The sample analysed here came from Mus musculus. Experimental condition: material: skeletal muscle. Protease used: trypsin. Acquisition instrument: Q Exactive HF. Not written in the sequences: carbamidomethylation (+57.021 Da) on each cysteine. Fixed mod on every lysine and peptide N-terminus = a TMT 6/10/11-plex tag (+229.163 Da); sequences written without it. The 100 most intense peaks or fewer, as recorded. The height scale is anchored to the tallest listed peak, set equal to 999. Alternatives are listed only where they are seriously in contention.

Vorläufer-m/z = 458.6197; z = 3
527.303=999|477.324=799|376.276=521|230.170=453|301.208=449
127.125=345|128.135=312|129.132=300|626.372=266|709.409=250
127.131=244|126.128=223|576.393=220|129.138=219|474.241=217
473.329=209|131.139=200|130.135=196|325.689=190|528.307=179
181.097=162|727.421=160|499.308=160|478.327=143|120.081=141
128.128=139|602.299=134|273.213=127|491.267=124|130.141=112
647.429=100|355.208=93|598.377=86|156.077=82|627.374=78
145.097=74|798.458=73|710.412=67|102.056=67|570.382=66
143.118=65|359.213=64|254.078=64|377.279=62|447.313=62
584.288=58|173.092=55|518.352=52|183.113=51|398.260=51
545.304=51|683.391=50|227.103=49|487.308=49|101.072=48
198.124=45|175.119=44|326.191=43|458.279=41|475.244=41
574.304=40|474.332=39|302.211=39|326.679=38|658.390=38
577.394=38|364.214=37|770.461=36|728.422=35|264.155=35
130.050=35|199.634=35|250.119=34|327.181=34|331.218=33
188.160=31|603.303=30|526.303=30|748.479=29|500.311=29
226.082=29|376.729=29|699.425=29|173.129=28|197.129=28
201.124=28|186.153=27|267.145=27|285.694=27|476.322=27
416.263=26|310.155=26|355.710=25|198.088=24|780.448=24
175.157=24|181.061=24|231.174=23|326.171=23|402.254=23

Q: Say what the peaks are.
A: 376.276 (y1 +K), 477.324 (y2 +T), 576.393 (y3 +V), 647.429 (y4 +A), 748.479 (y5 +T), 301.208 (b1 +A), 398.260 (b2 +P), 527.303 (b3 +E), 626.372 (b4 +V), 727.421 (b5 +T), 798.458 (b6 +A), 709.409 (b5-H2O), 780.448 (b6-H2O), 273.213 (a1), 499.308 (a3), 598.377 (a4), 699.425 (a5), 770.461 (a6), 145.097 (int. TA-CO), 173.092 (int. TA), 173.129 (int. VT-CO), 183.113 (int. VT-H2O), 201.124 (int. VT), 227.103 (int. PE), 326.171 (int. PEV), 102.056 (E immonium), 230.170 (whole tag), 126.128 (tag reporter), 127.125 (tag reporter), 127.131 (tag reporter), 128.128 (tag reporter), 128.135 (tag reporter), 129.132 (tag reporter), 129.138 (tag reporter), 130.135 (tag reporter), 130.141 (tag reporter), 131.139 (tag reporter), 231.174 (whole tag M+1), 302.211 (b1 M+1), 377.279 (y1 M+1), 478.327 (y2 M+1), 500.311 (a3 M+1), 528.307 (b3 M+1), 577.394 (y3 M+1), 627.374 (b4 M+1), 710.412 (b5-H2O M+1), 728.422 (b5 M+1)

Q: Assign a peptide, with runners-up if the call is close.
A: APEVTAVTK
ID confidence: firm, 99%
Close rivals: -